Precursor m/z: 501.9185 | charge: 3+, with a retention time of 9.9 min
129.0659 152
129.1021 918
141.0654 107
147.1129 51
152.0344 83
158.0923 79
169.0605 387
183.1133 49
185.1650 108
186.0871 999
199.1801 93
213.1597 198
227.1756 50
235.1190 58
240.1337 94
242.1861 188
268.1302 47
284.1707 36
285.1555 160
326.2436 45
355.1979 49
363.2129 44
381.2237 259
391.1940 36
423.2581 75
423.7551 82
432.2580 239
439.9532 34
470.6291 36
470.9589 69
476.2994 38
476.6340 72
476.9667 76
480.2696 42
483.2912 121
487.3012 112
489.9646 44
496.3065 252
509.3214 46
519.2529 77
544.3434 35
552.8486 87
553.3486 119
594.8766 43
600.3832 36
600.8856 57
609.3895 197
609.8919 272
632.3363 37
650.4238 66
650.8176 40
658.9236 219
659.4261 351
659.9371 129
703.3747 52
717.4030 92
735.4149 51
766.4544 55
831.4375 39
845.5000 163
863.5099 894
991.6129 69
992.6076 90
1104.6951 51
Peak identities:
| m/z | ion |
|---|---|
| 391.1940 | y3 +SER |
| 519.2529 | y4 +Q |
| 632.3363 | y5 +L |
| 703.3747 | y6 +A |
| 831.4375 | y7 +Q |
| 480.2696 | y8^2 +K |
| 186.0871 | b2 +NA |
| 169.0605 | b2-17 |
| 158.0923 | a2 |
Leading candidate: NAETEKQALQSER (confident)
PTMs: none
Theoretical neutral mass: 1502.7325 Da
Precursor mass error: +0.8 ppm
Explained intensity: 20%
Protein's organism: Akkermansia muciniphila
Neutral mass: 1502.734 Da
Residues the ladder does not order: N1-A2, E3-E5, S11-R13
Probable second peptide in the scan: GQVIIKPGTVKPHK [z=3] - y1 147.1129, y2 284.1707, b3 285.1555, y3 381.2237, y4 509.3214, y7 766.4544, y8 863.5099, y9 991.6129, y10 1104.6951

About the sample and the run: The sample was prepared from Akkermansia muciniphila ATCC BAA-835. Sample details: strain: MucT (ATCC BAA-835); material: cells; medium: basal medium; treatment: vehicle control; time: 12 h. Protease used: trypsin. Run on Orbitrap Exploris 480, fragmented with HCD.